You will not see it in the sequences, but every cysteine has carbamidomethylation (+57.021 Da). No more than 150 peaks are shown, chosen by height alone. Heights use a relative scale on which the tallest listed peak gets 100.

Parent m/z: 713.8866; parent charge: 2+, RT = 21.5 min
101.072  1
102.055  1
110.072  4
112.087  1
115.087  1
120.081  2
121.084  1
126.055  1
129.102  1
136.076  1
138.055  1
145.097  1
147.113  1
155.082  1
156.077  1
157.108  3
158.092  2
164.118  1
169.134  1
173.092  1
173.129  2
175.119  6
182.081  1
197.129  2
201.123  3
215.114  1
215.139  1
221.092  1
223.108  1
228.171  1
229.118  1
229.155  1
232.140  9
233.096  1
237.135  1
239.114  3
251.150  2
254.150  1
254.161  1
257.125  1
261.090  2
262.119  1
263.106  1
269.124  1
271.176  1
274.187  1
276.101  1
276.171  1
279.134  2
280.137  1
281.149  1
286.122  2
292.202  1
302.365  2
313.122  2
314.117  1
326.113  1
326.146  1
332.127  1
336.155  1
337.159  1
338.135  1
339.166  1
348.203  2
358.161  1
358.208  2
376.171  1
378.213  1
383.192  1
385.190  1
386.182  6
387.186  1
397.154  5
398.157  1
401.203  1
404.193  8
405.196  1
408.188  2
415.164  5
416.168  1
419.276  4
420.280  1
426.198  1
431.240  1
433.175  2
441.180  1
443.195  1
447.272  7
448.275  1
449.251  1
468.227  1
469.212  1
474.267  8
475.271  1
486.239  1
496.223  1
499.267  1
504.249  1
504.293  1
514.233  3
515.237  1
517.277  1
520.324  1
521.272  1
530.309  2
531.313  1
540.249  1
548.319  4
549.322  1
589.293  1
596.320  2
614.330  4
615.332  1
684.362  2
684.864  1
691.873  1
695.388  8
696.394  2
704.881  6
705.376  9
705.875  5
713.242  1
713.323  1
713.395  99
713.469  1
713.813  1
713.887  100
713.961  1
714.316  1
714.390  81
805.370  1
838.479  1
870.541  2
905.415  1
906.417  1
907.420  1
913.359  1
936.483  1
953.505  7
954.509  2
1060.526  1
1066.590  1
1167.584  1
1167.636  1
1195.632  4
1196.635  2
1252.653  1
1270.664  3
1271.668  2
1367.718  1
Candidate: RPLLQTEDLEGR [99%]
Mods: none
Monoisotopic mass: 1425.7576 Da
Explained intensity: 49%
Bonds covered: 8 of 11
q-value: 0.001
Order taken from the database: L4-E7
What each peak is: 175.12: y1, 232.14: y2, 474.27: y4, 589.29: y5, 1060.53: y9, 1270.66: y11, 254.16: b2, 838.48: b7, 953.51: b8, 1066.59: b9, 1195.63: b10, 1252.65: b11, 157.11: y1-H2O, 158.09: y1-NH3, 215.11: y2-NH3, 237.14: b2-NH3, 936.48: b8-NH3, 1167.64: a10, 704.88: precursor-H2O++, 705.38: precursor-NH3++, 713.89: precursor++, 358.16: int(EDL), 101.07: immonium Q, 102.06: immonium E, 112.09: immonium R-NH3, 475.27: y4 isotope, 705.88: precursor-NH3++ isotope, 714.39: precursor++ isotope, 954.51: b8 isotope, 1196.64: b10 isotope, 1271.67: y11 isotope

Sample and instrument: The sample was sourced from Legionella pneumophila. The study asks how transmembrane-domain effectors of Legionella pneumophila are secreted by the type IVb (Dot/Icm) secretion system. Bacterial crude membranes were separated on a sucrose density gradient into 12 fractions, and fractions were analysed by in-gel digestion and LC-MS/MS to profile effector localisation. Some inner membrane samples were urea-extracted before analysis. The digesting enzyme was trypsin. The spectra come from Q Exactive, and fragmentation was by HCD.